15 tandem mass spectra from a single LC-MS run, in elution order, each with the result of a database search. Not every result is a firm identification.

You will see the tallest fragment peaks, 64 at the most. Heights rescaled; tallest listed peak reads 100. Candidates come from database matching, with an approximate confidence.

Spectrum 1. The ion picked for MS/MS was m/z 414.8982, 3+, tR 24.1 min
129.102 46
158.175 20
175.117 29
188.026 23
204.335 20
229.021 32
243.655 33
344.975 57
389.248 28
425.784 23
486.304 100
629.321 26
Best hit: KQLSGDQPTIR
Conf.: highly likely, 90%
Competing matches: none in contention
Fragment ions:
- y1, 175.117
- y3, 389.248
- y4, 486.304
- y4++, 243.655
- b6, 629.321

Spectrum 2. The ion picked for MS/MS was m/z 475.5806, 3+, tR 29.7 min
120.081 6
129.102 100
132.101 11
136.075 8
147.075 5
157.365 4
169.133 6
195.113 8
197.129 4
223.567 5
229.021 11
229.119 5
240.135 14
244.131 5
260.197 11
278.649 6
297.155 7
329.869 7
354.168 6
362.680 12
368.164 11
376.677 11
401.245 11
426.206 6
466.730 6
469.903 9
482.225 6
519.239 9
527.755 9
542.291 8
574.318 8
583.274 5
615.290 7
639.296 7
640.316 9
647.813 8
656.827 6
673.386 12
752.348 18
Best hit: KGWENHVEGQKL
Conf.: almost certain, 99%
Competing matches: none in contention
Fragment ions:
- y1, 132.101
- y2, 260.197
- y5, 574.318
- y6, 673.386
- b5, 615.290
- b6, 752.348
- b6++, 376.677
- b7++, 426.206
- b9++, 519.239
- b10++, 583.274
- y11-NH3++, 640.316
- b6-NH3++, 368.164
- b8-NH3++, 482.225
- precursor-NH3+++, 469.903

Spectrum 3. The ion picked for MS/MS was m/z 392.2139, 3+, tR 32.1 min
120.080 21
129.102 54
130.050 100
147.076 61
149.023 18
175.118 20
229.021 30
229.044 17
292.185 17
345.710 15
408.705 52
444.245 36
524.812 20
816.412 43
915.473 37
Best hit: KSLKDEDVLQ
Conf.: highly likely, 90%
Competing matches: none in contention
Fragment ions:
- y1, 147.076
- b7, 816.412
- b7++, 408.705
- b8, 915.473
- y1-NH3, 130.050
- int(SLKD), 444.245

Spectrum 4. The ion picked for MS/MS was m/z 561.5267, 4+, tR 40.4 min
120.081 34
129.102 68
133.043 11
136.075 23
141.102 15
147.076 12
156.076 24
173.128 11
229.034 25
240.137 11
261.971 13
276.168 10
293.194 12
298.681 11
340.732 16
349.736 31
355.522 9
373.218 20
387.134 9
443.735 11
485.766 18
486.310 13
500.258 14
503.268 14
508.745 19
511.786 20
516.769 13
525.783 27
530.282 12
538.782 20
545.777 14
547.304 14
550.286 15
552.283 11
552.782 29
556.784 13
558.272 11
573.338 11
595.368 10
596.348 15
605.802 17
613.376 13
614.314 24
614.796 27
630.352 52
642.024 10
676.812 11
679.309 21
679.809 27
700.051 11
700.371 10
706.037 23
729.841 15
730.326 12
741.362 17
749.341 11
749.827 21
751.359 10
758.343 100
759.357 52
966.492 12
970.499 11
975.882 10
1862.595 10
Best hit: KEAEEKAALEQPC[Carbamidomethyl]EGSLTRP
Conf.: highly likely, 90%
Competing matches: none in contention
Fragment ions:
- y3, 373.218
- y4, 486.310
- y5, 573.338
- y6, 630.352
- y9++, 508.745
- b9++, 485.766
- b10++, 550.286
- b11++, 614.314
- b2-H2O, 240.137
- b11-NH3++, 605.802
- imm(C(cam)), 133.043

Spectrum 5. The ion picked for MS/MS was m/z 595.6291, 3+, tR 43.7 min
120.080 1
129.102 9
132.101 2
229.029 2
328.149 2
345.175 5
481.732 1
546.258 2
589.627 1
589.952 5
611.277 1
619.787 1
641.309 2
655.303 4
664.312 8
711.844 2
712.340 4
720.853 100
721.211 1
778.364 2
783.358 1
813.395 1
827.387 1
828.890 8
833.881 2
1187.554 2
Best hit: KTDPRYTC[Carbamidomethyl]QREFAL
Conf.: highly likely, 90%
Competing matches: none in contention
Fragment ions:
- y1, 132.101
- y9, 1187.554
- y11++, 720.853
- y12++, 778.364
- y13++, 828.890
- b3, 345.175
- b13++, 827.387
- y11-H2O++, 711.844
- y11-NH3++, 712.340
- b3-NH3, 328.149
- b12-NH3++, 783.358
- precursor-H2O+++, 589.627
- precursor-NH3+++, 589.952
- imm(F), 120.080

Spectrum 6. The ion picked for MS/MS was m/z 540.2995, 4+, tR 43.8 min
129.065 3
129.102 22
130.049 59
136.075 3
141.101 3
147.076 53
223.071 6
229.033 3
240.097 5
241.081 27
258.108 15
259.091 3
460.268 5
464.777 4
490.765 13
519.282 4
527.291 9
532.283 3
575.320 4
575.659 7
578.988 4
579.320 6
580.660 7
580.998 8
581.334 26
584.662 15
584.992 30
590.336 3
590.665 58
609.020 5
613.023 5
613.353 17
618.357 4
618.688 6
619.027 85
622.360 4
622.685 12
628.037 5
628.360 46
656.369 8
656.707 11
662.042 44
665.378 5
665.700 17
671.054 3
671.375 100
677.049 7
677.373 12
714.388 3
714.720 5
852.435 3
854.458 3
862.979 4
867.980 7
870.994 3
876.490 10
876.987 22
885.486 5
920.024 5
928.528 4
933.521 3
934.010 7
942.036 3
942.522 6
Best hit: KNVVGARRSSWRVVSSIEQ
Conf.: about even, 60%
Competing matches: none in contention
Fragment ions:
- y1, 147.076
- b16+++, 590.665
- b17++, 942.036
- b17+++, 628.360
- b18+++, 671.375
- y1-H2O, 129.065
- y1-NH3, 130.049
- y2-H2O, 258.108
- y2-NH3, 259.091
- b16-H2O++, 876.490
- b16-NH3++, 876.987
- b17-NH3++, 933.521

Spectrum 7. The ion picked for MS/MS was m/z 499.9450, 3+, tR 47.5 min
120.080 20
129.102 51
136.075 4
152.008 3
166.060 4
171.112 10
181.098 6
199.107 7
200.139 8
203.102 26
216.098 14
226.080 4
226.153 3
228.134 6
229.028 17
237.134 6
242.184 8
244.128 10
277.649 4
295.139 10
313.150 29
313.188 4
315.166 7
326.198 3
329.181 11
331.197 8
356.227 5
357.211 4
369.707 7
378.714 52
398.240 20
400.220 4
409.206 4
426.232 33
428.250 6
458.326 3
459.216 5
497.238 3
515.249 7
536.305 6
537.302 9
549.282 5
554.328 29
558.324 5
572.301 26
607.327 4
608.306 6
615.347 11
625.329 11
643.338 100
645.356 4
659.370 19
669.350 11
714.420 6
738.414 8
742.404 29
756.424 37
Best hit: KDLASGAVPTNLKPS
Conf.: almost certain, 99%
Competing matches: none in contention
Fragment ions:
- y2, 203.102
- y3, 331.197
- y5, 558.324
- y6, 659.370
- y7, 756.424
- y7++, 378.714
- b2, 244.128
- b3, 357.211
- b4, 428.250
- b6, 572.301
- b7, 643.338
- b8, 742.404
- y3-H2O, 313.188
- y7-H2O, 738.414
- y7-H2O++, 369.707
- b6-H2O++, 277.649
- b7-H2O, 625.329
- a7, 615.347
- int(AV), 171.112
- int(PT-H2O), 181.098
- int(PT), 199.107
- int(NL-CO), 200.139
- int(TN), 216.098
- int(KP), 226.153
- int(NL), 228.134
- int(LK), 242.184
- int(PTN-H2O), 295.139
- int(PTN), 313.150
- int(SGAV), 315.166
- int(TNL), 329.181
- int(NLK), 356.227
- int(PTNL), 426.232
- int(PTNLK), 554.328

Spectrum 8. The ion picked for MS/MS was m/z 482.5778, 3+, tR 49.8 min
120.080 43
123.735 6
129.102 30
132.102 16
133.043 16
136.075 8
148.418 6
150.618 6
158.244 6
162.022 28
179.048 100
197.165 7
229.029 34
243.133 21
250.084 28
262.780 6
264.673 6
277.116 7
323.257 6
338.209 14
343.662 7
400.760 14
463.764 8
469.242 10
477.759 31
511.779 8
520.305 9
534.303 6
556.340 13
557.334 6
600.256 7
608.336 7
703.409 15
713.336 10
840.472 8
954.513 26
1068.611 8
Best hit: KIIHSGGFNLEAC[Carbamidomethyl]
Conf.: highly likely, 90%
Competing matches: none in contention
Fragment ions:
- y1, 179.048
- y2, 250.084
- b8, 840.472
- b9, 954.513
- b9++, 477.759
- b10++, 534.303
- b9-NH3++, 469.242
- int(LE), 243.133
- imm(F), 120.080
- imm(C(cam)), 133.043

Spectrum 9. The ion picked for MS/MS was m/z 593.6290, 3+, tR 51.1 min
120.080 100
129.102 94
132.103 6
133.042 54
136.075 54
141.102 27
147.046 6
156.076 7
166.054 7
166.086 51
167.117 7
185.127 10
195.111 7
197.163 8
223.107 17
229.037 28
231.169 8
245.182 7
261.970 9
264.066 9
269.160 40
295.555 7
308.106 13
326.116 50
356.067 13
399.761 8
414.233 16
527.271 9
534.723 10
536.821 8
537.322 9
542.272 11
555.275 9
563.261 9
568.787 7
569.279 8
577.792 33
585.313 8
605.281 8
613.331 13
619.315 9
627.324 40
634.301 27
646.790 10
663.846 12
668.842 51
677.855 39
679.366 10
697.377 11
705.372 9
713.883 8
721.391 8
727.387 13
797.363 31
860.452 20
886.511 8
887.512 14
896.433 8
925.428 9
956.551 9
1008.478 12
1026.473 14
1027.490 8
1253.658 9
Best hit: KVTPQREEGEVTVC[Carbamidomethyl]F
Conf.: highly likely, 90%
Competing matches: none in contention
Fragment ions:
- y1, 166.086
- y2, 326.116
- b10++, 577.792
- b11, 1253.658
- b11++, 627.324
- b12++, 677.855
- b13++, 727.387
- y2-H2O, 308.106
- b5-NH3++, 269.160
- b10-H2O++, 568.787
- b10-NH3++, 569.279
- b12-H2O++, 668.842
- imm(F), 120.080
- imm(C(cam)), 133.042
Probable co-eluting peptide: KHNNC[Carbamidomethyl]M[Oxidation]ASHLTPAVYARLC[Carbamidomethyl]D, 4+, precursor 594.27. Ions: y4 563.261, y5 634.301, y6 797.363, y7 896.433

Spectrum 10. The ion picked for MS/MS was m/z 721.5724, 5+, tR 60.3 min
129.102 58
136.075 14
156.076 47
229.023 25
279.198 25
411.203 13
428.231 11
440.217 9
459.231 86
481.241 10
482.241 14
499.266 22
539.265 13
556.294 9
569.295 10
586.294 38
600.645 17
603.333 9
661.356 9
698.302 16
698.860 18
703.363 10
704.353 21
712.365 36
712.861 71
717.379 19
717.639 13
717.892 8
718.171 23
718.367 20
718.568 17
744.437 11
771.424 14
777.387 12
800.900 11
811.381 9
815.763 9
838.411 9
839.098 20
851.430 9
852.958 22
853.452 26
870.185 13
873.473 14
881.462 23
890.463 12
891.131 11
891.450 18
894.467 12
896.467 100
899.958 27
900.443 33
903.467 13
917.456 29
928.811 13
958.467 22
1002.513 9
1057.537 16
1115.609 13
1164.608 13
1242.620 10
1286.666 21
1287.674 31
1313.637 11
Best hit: KGADRSTSQRIEVLYTPTAMIRPDPPHPREGQ
Conf.: highly likely, 90%
Competing matches: none in contention
Fragment ions:
- y5, 586.294
- y8, 917.456
- y8++, 459.231
- y14++, 800.900
- y15++, 851.430
- y16++, 899.958
- b14++, 771.424
- b15++, 852.958
- b16++, 903.467
- b18++, 1002.513
- b23++, 1286.666
- b24+++, 896.467
- b25+++, 928.811
- y8-NH3, 900.443
- y16-NH3++, 891.450
- b16-H2O++, 894.467
- precursor-NH3^5, 718.171
- imm(Y), 136.075
- precursor-NH3^5 isotope, 718.367
- precursor-NH3^5 2nd isotope, 718.568

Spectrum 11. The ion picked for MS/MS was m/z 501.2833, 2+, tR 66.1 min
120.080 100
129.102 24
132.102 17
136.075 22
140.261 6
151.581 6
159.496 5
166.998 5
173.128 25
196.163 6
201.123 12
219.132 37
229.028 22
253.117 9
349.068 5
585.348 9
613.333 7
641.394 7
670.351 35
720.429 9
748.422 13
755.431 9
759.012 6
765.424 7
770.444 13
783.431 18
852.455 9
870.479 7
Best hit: KADAGGLGISI
Conf.: highly likely, 90%
Competing matches: none in contention
Fragment ions:
- y1, 132.102
- y2, 219.132
- b7, 613.333
- b8, 670.351
- b9, 783.431
- b10, 870.479
- y2-H2O, 201.123
- b9-H2O, 765.424
- b10-H2O, 852.455

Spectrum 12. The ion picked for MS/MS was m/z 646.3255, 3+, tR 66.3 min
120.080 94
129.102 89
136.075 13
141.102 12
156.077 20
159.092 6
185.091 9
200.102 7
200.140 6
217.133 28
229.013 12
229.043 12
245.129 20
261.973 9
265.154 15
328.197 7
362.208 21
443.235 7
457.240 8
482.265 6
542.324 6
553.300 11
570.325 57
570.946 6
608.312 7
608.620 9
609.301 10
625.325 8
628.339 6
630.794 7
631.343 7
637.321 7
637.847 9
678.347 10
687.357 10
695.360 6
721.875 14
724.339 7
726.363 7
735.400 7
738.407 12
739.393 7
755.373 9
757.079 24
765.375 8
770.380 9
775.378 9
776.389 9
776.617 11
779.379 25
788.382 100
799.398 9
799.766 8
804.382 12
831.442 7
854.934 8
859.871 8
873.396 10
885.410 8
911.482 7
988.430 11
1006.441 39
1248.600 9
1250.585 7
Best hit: KAQELPAKDFSGTSDPFV
Conf.: almost certain, 99%
Competing matches: none in contention
Fragment ions:
- y2, 265.154
- y3, 362.208
- b2, 200.140
- b3, 328.197
- b4, 457.240
- b5, 570.325
- b7, 738.407
- b11++, 608.312
- b13++, 687.357
- b15++, 788.382
- b5-NH3, 553.300
- b9-H2O++, 482.265
- b13-H2O++, 678.347
- b14-H2O++, 721.875
- b15-H2O++, 779.379
- int(AQ), 200.102
- int(PF-CO), 217.133
- int(PF), 245.129
- imm(F), 120.080

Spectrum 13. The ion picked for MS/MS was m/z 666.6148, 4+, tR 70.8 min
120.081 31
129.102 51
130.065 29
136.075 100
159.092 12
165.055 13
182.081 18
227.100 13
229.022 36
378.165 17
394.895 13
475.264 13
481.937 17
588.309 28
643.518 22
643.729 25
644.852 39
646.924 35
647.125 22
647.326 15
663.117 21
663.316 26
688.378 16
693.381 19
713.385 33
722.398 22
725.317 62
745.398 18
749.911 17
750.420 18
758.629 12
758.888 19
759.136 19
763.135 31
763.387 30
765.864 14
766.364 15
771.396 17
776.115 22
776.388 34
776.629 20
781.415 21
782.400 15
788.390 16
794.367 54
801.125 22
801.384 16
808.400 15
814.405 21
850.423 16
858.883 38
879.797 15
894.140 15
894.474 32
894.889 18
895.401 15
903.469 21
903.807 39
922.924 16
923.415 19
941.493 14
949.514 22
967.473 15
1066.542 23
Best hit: KGHRIEEVPELPLVVEDKVEGYK
Conf.: highly likely, 90%
Competing matches: none in contention
Fragment ions:
- y8, 967.473
- y9, 1066.542
- y12++, 688.378
- b8, 949.514
- b8++, 475.264
- b10++, 588.309
- b11++, 644.852
- b12++, 693.381
- y1-H2O, 129.102
- imm(Y), 136.075

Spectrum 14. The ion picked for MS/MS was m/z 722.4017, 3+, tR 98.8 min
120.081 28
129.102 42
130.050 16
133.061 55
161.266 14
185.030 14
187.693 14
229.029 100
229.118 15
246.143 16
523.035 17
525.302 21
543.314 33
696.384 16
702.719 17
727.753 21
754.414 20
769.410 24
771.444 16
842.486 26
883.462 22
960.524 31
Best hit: KAETLPEIEAQLAQRVAALN
Conf.: highly likely, 90%
Competing matches: none in contention
Fragment ions:
- y1, 133.061
- y2, 246.143
- y7, 771.444
- y8, 842.486
- b5, 543.314
- b7, 769.410
- b18++, 960.524
- y2-NH3, 229.118
- y7-NH3, 754.414
- b5-H2O, 525.302

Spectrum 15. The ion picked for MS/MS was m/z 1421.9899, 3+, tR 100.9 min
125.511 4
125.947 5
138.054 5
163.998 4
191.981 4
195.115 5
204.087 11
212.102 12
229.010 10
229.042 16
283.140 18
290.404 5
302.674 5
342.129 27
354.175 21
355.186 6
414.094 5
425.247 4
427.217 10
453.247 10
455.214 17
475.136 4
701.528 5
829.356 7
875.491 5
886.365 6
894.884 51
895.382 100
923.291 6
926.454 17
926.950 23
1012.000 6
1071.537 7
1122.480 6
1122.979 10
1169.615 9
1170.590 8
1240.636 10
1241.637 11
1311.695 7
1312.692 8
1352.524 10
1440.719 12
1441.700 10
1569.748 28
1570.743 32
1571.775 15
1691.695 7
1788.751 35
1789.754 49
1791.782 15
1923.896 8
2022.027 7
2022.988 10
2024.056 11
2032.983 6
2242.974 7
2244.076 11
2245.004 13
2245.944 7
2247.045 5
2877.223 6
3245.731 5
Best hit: KLGLGIDEDEVAAEEPNAAVPDEIPPLEGDEDASRMEEVD
Conf.: highly likely, 90%
Competing matches: none in contention
Fragment ions:
- y12, 1352.524
- y15, 1691.695
- y16, 1788.751
- y16++, 894.884
- y20, 2242.974
- b11, 1169.615
- b12, 1240.636
- b13, 1311.695
- b14, 1440.719
- b15, 1569.748
- b18++, 926.454
- b20, 2022.027
- y16-NH3++, 886.365
- int(PNA), 283.140
- int(PDE), 342.129
- int(PNAA), 354.175
- int(PNAAV), 453.247
- int(PDEI), 455.214
- y16++ isotope, 895.382
- b18++ isotope, 926.950
- b12 isotope, 1241.637
- b13 isotope, 1312.692
- b15 isotope, 1570.743
- y16 isotope, 1789.754

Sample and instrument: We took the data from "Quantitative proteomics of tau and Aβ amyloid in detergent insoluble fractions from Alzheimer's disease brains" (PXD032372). Biological source: Homo sapiens. Experimental condition: material: frontal cortex; clinical group: Alzheimer's disease. The digestion used Lys-N. Fragment spectra were generated by HCD and measured on Orbitrap Eclipse.